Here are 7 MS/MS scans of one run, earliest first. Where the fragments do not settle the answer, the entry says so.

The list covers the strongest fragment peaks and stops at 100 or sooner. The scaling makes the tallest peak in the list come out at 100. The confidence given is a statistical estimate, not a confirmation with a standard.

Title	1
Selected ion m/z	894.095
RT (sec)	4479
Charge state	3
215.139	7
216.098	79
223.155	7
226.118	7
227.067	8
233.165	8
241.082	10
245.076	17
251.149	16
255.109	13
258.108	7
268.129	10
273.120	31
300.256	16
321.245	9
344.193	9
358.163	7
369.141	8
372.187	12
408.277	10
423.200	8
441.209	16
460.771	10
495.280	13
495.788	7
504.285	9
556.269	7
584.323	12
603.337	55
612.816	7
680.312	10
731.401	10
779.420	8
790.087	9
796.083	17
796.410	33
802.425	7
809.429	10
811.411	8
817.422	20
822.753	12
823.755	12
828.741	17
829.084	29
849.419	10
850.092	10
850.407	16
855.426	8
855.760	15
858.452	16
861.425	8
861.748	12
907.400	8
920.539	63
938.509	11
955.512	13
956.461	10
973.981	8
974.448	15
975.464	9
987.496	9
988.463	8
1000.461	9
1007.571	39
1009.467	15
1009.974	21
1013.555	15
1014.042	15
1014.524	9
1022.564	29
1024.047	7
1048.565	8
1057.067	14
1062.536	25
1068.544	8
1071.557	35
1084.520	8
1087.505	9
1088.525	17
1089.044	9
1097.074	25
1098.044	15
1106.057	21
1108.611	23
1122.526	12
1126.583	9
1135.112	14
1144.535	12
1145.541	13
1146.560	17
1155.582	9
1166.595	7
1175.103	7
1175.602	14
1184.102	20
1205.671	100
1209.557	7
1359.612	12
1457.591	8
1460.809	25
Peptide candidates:
1) NTGVS(ph)PASR(+6)PS(ph)PGTPTSPSNLTSGLK(+4), 0.95
Modifications: phosphorylation on S5, a heavy SILAC label on R9, phosphorylation on S11 and a SILAC label on K26 | Source protein: Regulation of nuclear pre-mRNA domain-containing protein 2 (RPRD2, Q5VT52) | Species: Homo sapiens | Measured neutral mass: 2679.263 Da
Interpreted peaks: 215.139 (internal LT) | 216.098 (b2) | 255.109 (b3-18) | 273.120 (b3) | 321.245 (y3) | 344.193 (a4) | 372.187 (b4) | 408.277 (y4) | 441.209 (b5-98) | 460.771 (y9^2) | 495.280 (y10-18^2) | 504.285 (y10^2) | 603.337 (y12^2) | 858.452 (b9-98) | 861.425 (prec-98^3) | 920.539 (y9) | 938.509 (y19-98^2) | 955.512 (b10-98) | 987.496 (y19^2) | 1007.571 (y10) | 1014.524 (y20-17^2) | 1022.564 (y21-98^2) | 1062.536 (y21-18^2) | 1071.557 (y21^2) | 1106.057 (y22-98^2) | 1108.611 (y11) | 1155.582 (y23-98^2) | 1184.102 (y24-98^2) | 1205.671 (y12) | 1457.591 (b14-18) | 1460.809 (y15)

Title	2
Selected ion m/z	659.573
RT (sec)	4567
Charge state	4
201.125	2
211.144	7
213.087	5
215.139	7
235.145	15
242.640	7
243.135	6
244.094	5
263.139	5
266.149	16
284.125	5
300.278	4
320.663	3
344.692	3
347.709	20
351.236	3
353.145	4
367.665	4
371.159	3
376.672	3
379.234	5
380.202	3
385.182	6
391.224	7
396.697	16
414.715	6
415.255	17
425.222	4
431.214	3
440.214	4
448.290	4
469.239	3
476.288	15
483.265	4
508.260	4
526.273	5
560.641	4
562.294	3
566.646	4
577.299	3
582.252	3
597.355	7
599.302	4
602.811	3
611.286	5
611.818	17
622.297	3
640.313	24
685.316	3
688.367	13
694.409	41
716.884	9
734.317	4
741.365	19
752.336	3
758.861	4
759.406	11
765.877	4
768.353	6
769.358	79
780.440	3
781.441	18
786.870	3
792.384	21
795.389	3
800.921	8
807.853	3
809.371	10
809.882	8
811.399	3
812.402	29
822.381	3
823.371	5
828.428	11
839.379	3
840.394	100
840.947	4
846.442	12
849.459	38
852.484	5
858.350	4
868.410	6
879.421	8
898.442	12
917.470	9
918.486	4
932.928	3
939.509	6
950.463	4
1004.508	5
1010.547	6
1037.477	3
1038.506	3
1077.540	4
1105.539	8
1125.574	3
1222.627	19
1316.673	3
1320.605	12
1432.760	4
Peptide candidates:
1) R(+6)DFTNEAPPAPLPDASASPLS(ph)PHR(+6), 0.99
Modifications: a heavy SILAC label on R1, phosphorylation on S21 and a heavy SILAC label on R24 | Source protein: Myosin phosphatase Rho-interacting protein (MPRIP, Q6WCQ1) | Species: Homo sapiens | Measured neutral mass: 2634.263 Da
Interpreted peaks: 211.144 (internal PL) | 213.087 (internal PD) | 242.640 (y4-98^2) | 244.094 (internal NE) | 266.149 (internal APP) | 284.125 (internal PDA) | 320.663 (b5^2) | 347.709 (y6-98^2) | 371.159 (internal PDAS) | 376.672 (b6-17^2) | 379.234 (internal PAPL) | 385.182 (b6^2) | 391.224 (y7-98^2) | 396.697 (y6^2) | 415.255 (y3) | 425.222 (b3) | 431.214 (y7-18^2) | 440.214 (y7^2) | 476.288 (internal PPAPL) | 508.260 (b4-18) | 526.273 (b4) | 582.252 (y4) | 597.355 (y5-98) | 599.302 (y17^3) | 611.818 (y12-98^2) | 622.297 (b5-18) | 640.313 (b5) | 694.409 (y6-98) | 716.884 (y14-98^2) | 741.365 (a6) | 752.336 (b6-17) | 765.877 (y14^2) | 769.358 (b6) | 781.441 (y7-98) | 792.384 (y6) | 800.921 (y16-98^2) | 812.402 (a7) | 822.381 (b7-18) | 823.371 (b7-17) | 840.394 (b7) | 849.459 (y17-98^2) | 852.484 (y8-98) | 879.421 (y7) | 898.442 (y17^2) | 939.509 (y9-98) | 950.463 (y8) | 1010.547 (y10-98) | 1037.477 (y9) | 1077.540 (a10) | 1105.539 (b10) | 1125.574 (y11-98) | 1222.627 (y12-98) | 1320.605 (y12) | 1432.760 (y14-98)

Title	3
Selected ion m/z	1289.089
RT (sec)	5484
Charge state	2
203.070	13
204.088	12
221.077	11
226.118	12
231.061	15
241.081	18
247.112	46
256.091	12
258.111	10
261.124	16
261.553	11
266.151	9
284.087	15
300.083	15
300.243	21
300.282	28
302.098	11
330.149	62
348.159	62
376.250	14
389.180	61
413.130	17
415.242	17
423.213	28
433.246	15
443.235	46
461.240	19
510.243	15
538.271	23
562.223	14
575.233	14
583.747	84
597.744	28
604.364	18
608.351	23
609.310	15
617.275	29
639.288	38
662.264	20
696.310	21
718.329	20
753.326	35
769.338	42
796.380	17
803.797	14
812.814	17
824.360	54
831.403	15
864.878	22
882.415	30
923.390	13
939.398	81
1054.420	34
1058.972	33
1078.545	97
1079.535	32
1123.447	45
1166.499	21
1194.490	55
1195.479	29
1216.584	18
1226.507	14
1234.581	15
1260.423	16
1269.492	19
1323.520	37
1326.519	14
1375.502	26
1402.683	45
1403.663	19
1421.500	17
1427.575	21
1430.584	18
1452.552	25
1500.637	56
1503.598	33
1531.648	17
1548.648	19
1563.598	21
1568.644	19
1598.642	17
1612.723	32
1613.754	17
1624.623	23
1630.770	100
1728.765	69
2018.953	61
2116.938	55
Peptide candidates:
1) VM(ox)TIPYQPMPASS(ph)PVIC(cam)AGGQDR(+6), 0.85
2) VM(ox)TIPYQPMPAS(ph)SPVIC(cam)AGGQDR(+6), 0.10
Same sequence; the site is what is uncertain.
Modifications: oxidation on M2, phosphorylation on S13, carbamidomethylation on C17 and a heavy SILAC label on R23 | Source protein: Poly(rC)-binding protein 1 (PCBP1, Q15365) | Species: Homo sapiens | Measured neutral mass: 2576.163 Da
Interpreted peaks for the leading candidate: 247.112 (b2) | 330.149 (b3-18) | 348.159 (b3) | 389.180 (internal PYQ) | 433.246 (a4) | 443.235 (b4-18) | 461.240 (b4) | 538.271 (y5) | 609.310 (y6) | 617.275 (internal PYQPM) | 769.338 (y7) | 831.403 (b7-18) | 864.878 (y16^2) | 882.415 (y8) | 1058.972 (y19^2) | 1078.545 (y10) | 1234.581 (y12-98) | 1402.683 (y14-98) | 1630.770 (y16-98) | 1728.765 (y16) | 2018.953 (y19-98) | 2116.938 (y19)

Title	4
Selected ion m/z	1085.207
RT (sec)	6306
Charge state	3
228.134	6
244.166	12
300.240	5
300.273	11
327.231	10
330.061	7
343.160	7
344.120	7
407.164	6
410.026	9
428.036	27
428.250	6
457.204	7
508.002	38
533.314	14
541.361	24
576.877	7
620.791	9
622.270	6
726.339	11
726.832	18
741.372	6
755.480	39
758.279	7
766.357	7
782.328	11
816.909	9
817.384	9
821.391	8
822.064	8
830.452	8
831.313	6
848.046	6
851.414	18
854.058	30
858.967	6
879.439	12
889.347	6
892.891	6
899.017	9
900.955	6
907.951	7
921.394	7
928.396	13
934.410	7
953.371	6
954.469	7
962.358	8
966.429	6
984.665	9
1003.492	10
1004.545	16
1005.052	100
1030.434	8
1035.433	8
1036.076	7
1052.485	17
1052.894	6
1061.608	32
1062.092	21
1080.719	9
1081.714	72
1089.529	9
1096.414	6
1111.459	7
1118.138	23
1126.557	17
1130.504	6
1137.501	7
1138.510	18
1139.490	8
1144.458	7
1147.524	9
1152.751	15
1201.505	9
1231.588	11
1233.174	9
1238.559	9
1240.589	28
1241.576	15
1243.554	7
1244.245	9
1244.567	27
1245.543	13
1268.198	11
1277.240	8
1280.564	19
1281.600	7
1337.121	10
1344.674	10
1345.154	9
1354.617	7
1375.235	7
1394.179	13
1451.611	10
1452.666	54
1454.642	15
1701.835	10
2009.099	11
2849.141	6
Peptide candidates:
1) TTGM(ox)S(ph)QSTELLPDATDEEVAPPK(+4)PPLPGIR(+6), 0.50
2) TTGM(ox)SQS(ph)TELLPDATDEEVAPPK(+4)PPLPGIR(+6), 0.30
Same sequence; the site is what is uncertain.
Source protein: Rap guanine nucleotide exchange factor 1 (RAPGEF1, Q13905) | Species: Homo sapiens | Measured neutral mass: 3252.599 Da
Interpreted peaks for the leading candidate: 327.231 (internal PPK(+4)) | 343.160 (b4-64) | 407.164 (b4) | 541.361 (y10^2) | 576.877 (y11^2) | 755.480 (y7) | 899.017 (y17^2) | 984.665 (y9) | 1005.052 (y19^2) | 1061.608 (y20^2) | 1081.714 (y10) | 1118.138 (y21^2) | 1147.524 (b11-98) | 1152.751 (y11) | 1233.174 (y23^2) | 1244.567 (b12-98) | 1268.198 (y24-17^2) | 1375.235 (y26-98^2) | 2009.099 (y19)

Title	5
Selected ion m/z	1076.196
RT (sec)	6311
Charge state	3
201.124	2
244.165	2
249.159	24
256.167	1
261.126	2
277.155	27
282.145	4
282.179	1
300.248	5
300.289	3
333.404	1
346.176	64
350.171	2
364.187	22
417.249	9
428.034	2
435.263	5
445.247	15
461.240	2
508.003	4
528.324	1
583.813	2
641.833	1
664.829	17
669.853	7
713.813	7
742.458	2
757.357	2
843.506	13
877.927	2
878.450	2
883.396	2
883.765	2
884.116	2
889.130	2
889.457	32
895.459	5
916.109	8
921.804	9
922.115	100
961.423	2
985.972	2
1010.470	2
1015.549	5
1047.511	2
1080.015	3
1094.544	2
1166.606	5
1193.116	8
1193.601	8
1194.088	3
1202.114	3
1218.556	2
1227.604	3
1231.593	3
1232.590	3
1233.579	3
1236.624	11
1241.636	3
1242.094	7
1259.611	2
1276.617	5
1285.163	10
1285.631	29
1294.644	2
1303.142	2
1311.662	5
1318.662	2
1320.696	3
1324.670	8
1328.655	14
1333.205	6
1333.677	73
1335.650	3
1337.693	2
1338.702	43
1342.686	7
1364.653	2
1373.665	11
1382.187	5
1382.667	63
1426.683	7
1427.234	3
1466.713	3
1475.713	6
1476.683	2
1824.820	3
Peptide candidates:
1) YLSVPPSPNISTSESR(+6)S(ph)PPEGDTTLFLSR(+6), 0.65
2) YLSVPPSPNISTSES(ph)R(+6)SPPEGDTTLFLSR(+6), 0.25
Same sequence; the site is what is uncertain.
Source protein: Death-inducer obliterator 1 (DIDO1, Q9BTC0) | Species: Homo sapiens | Measured neutral mass: 3225.566 Da
Interpreted peaks for the leading candidate: 201.124 (internal LS) | 249.159 (a2) | 277.155 (b2) | 282.145 (internal PPS) | 346.176 (b3-18) | 364.187 (b3) | 445.247 (b4-18) | 528.324 (y4) | 669.853 (y12^2) | 742.458 (y6) | 843.506 (y7) | 877.927 (y15^2) | 985.972 (y17^2) | 1015.549 (y9) | 1080.015 (y19^2) | 1193.116 (y22-98^2) | 1194.088 (b23-98^2) | 1233.579 (y22-17^2) | 1236.624 (y23-98^2) | 1241.636 (y11) | 1242.094 (y22^2) | 1276.617 (y23-18^2) | 1285.163 (y24-98^2) | 1285.631 (y23^2) | 1320.696 (y12-18) | 1333.677 (y25-98^2) | 1338.702 (y12) | 1373.665 (y25-18^2) | 1382.667 (y25^2) | 1466.713 (y27-18^2) | 1475.713 (y27^2)

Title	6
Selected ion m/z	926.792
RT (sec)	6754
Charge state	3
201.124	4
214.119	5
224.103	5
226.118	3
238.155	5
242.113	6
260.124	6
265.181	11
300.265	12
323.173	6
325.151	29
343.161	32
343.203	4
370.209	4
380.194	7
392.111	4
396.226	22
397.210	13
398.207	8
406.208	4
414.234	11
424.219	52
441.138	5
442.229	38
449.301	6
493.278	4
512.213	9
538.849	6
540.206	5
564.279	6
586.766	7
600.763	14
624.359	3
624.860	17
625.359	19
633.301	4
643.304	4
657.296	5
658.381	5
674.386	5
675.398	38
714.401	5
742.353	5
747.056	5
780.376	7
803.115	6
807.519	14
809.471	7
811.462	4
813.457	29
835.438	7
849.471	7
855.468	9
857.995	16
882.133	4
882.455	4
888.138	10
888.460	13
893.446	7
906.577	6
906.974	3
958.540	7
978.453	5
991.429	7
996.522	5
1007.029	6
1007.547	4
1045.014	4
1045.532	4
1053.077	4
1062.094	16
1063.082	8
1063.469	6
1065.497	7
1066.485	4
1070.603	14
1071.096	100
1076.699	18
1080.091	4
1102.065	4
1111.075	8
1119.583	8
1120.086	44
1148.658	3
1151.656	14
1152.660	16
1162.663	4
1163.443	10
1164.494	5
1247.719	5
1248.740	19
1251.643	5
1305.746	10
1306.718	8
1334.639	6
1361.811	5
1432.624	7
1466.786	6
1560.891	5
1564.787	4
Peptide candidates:
1) TGTT(ph)VPESIHS(ph)FIGDGLVK(+4)PEALNK(+4), 0.70
2) T(ph)GTTVPESIHS(ph)FIGDGLVK(+4)PEALNK(+4), 0.15
3) TGT(ph)TVPESIHS(ph)FIGDGLVK(+4)PEALNK(+4), 0.10
Same sequence; the site is what is uncertain.
Source protein: Serine/threonine-protein kinase mTOR (MTOR, P42345) | Species: Homo sapiens | Measured neutral mass: 2777.354 Da
Interpreted peaks for the leading candidate: 242.113 (b3-18) | 260.124 (b3) | 265.181 (y2) | 343.161 (b4-98) | 441.138 (b4) | 442.229 (b5-98) | 449.301 (y4) | 512.213 (a5) | 538.849 (y10^2) | 540.206 (b5) | 564.279 (internal PESIH) | 675.398 (y6) | 807.519 (y7) | 857.995 (y16-98^2) | 906.577 (y8) | 906.974 (y16^2) | 1007.029 (y18^2) | 1071.096 (y20-98^2) | 1076.699 (y10) | 1111.075 (y20-18^2) | 1120.086 (y20^2) | 1248.740 (y12) | 1361.811 (y13)

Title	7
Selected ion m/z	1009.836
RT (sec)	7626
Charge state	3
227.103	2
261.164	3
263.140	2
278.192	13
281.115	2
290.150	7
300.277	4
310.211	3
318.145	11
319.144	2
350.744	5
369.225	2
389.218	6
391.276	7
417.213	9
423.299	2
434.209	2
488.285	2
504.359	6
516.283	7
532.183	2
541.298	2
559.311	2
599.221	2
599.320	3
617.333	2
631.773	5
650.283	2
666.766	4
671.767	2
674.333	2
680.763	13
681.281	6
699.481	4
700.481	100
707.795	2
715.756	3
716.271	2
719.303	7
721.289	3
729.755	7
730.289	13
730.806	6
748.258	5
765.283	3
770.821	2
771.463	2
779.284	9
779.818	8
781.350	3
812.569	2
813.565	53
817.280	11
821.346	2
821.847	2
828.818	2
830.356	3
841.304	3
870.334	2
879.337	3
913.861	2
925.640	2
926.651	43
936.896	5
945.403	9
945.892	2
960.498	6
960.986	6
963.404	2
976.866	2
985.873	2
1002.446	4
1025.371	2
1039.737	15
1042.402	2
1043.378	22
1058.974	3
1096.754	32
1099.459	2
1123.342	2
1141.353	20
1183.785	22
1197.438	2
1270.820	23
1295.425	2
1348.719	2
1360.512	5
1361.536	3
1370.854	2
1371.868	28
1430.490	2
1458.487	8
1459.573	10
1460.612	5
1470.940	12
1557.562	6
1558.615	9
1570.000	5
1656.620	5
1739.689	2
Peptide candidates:
1) SDS(ph)R(+6)SES(ph)PEPGYVVTSSGLLLPVLLPR(+6), 0.55
2) S(ph)DSR(+6)SES(ph)PEPGYVVTSSGLLLPVLLPR(+6), 0.30
3) SDSR(+6)S(ph)ES(ph)PEPGYVVTSSGLLLPVLLPR(+6), 0.10
Same sequence; the site is what is uncertain.
Source protein: Alsin (ALS2, Q96Q42) | Species: Homo sapiens | Measured neutral mass: 3026.486 Da
Interpreted peaks for the leading candidate: 227.103 (internal PE) | 261.164 (y2-17) | 263.140 (internal YV) | 278.192 (y2) | 310.211 (internal LPV) | 318.145 (internal PGY) | 350.744 (y6^2) | 391.276 (y3) | 417.213 (internal PGYV) | 423.299 (internal LLPV) | 434.209 (b4-98) | 504.359 (y4) | 516.283 (internal PGYVV) | 532.183 (b4) | 617.333 (internal PGYVVT) | 650.283 (b6-98) | 680.763 (b12-98^2) | 700.481 (y6) | 729.755 (b12^2) | 730.289 (b13-98^2) | 748.258 (b6) | 779.284 (b13^2) | 813.565 (y7) | 817.280 (b7-98) | 828.818 (b14^2) | 830.356 (b15-98^2) | 870.334 (b15-18^2) | 879.337 (b15^2) | 913.861 (b16-18^2) | 926.651 (y8) | 945.892 (b18-98^2) | 985.873 (b18-18^2) | 1002.446 (b19-98^2) | 1039.737 (y9) | 1043.378 (b9-98) | 1058.974 (b20-98^2) | 1096.754 (y10) | 1099.459 (b20-17^2) | 1123.342 (b9-18) | 1141.353 (b9) | 1183.785 (y11) | 1197.438 (b11-98) | 1270.820 (y12) | 1295.425 (b11) | 1360.512 (b12-98) | 1371.868 (y13) | 1430.490 (a12) | 1458.487 (b12) | 1459.573 (b13-98) | 1470.940 (y14) | 1557.562 (b13) | 1570.000 (y15) | 1656.620 (b14)

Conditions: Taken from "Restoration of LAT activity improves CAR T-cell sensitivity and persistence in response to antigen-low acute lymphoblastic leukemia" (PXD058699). The sample analysed here came from Homo sapiens. Recorded for this sample: strain: Jurkat (CD22BBz CAR clone) co-incubated with NALM6; material: cells; time: 15 min co-incubation; extract: phosphopeptides (TiO2 and Fe-NTA enrichment); fraction: high pH fraction 5. Digestion enzyme: trypsin. Recorded with HCD fragmentation (instrument: Q Exactive HF-X).